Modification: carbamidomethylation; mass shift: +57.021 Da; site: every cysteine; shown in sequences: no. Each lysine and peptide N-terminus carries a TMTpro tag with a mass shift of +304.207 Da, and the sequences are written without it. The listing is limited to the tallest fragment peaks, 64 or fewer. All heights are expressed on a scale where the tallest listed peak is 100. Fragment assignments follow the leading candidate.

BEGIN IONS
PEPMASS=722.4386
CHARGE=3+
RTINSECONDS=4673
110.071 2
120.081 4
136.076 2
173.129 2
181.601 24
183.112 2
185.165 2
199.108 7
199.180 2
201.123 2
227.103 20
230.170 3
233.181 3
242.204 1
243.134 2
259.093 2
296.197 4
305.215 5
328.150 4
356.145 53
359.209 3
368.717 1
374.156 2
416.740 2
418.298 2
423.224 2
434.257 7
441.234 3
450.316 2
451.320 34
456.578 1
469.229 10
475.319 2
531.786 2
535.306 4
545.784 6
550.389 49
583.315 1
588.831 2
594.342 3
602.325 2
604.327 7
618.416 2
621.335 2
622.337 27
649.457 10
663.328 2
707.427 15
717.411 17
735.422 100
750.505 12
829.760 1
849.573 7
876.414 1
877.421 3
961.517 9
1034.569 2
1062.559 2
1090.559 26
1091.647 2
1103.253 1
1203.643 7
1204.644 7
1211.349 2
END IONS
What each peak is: b4 735.422 | internal PEE 356.145 | y2 550.389 | y1 451.320 | b3 622.337 | b7 1090.559 | internal PE 227.103 | b4-18 717.411 | y10-17^2 707.427 | y4 750.505 | y3 649.457 | internal IPEE 469.229 | b6 961.517 | internal PE-28 199.108 | y5 849.573 | b3-18 604.327 | b8 13C 1204.644 | b8 1203.643 | b1 434.257 | intact tag 305.215 | b2 535.306 | a3 594.342 | internal SI-28 173.129 | a7 1062.559 | internal EE 259.093 | internal SI-18 183.112 | internal SI 201.123 | internal EL 243.134
Candidates, best first:
#1 ETSIPEELLVTVVK - firm, 99%
Chemical formula: C86[13C]14H171N17[15N]4O30 | Mass error: +4.1 ppm | Intensity explained: 82% | Bonds covered: 12 of 13 | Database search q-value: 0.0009 | Protein match: VPS10 domain-containing receptor SorCS2 (Sorcs2, Q9EPR5) | Observed mass: 2164.294 Da

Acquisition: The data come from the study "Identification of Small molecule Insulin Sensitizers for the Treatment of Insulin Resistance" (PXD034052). The analysed material came from Mus musculus. Experimental condition: multiplex: pooled TMTpro-16plex channels of mixed experimental conditions. Enzymatic digestion was performed using trypsin. MS2 spectra: HCD, acquired on Orbitrap Eclipse.